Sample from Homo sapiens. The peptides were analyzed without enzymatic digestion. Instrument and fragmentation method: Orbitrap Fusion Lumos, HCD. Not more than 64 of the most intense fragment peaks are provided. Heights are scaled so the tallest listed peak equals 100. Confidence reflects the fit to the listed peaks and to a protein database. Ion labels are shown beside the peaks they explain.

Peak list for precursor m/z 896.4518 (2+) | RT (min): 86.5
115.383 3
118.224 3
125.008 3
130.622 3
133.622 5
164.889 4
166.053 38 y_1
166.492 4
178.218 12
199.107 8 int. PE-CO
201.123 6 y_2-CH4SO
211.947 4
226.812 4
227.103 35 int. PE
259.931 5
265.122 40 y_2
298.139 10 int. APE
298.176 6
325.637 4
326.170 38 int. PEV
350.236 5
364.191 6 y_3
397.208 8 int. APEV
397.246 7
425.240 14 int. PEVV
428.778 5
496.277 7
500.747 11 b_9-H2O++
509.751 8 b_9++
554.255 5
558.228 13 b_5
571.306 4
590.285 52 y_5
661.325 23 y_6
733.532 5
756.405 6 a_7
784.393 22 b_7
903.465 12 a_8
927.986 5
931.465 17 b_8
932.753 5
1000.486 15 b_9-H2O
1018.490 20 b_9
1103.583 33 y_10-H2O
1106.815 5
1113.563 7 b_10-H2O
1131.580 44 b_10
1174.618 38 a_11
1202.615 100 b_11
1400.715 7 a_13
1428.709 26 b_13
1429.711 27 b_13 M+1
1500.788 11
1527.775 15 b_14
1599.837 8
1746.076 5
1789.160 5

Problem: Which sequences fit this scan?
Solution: RGNDDLLFSIAPEVVM[+15.9949]
Probability: 0.99

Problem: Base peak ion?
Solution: Ion b_11 is the peak at m/z 1202.615: the first 11 residues (RGNDDLLFSIA), charge 1+.

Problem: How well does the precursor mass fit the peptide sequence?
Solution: Compared with the calculated m/z (896.4509), the error amounts to +1.0 ppm.

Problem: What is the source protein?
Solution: Serine protease HTRA3 (HTRA3, P83110), residues 438 to 453.